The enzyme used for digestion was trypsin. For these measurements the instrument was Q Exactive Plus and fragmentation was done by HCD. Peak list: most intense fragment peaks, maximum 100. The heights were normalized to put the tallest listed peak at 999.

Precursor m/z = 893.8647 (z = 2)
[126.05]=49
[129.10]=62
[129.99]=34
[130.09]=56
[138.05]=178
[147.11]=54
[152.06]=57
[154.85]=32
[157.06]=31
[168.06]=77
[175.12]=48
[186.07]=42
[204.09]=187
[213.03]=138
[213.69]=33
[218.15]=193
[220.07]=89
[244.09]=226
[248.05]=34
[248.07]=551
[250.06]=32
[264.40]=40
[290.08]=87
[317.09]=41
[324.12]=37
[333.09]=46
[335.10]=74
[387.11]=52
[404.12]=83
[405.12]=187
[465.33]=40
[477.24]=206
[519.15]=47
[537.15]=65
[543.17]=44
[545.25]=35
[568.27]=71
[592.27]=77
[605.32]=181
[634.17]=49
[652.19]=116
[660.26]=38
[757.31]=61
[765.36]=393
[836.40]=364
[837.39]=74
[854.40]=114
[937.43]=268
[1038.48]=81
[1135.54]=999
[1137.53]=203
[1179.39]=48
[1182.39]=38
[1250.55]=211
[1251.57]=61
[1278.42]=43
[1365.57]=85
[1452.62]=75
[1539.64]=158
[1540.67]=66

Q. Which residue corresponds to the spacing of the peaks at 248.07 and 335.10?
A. With a residue mass of 87.03, serine (S) matches the gap of 87.03.

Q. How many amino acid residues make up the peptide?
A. Its length is 18 residues.

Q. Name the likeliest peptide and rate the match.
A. {"SC[Carbamidomethyl]SSDDPTTAC[Carbamidomethyl]GGSSVAK": "99%"}

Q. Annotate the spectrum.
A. 147.11 = y1, 218.15 = y2, 605.32 = y7, 765.36 = y8, 836.40 = y9, 937.43 = y10, 1038.48 = y11, 1135.54 = y12, 568.27 = y12^2, 1250.55 = y13, 1365.57 = y14, 1452.62 = y15, 1539.64 = y16, 248.07 = b2, 335.10 = b3, 537.15 = b5, 652.19 = b6, 1182.39 = b11, 129.10 = y1-18, 130.09 = y1-17, 317.09 = b3-18, 404.12 = b4-18, 519.15 = b5-18, 634.17 = b6-18, 1278.42 = b13-18, 220.07 = a2, 405.12 = int. SSDD

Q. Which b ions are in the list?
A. b2, b3, b5, b6 and b11.

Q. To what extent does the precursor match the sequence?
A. Taking 893.8645 as the calculated m/z, the error equals +0.2 ppm.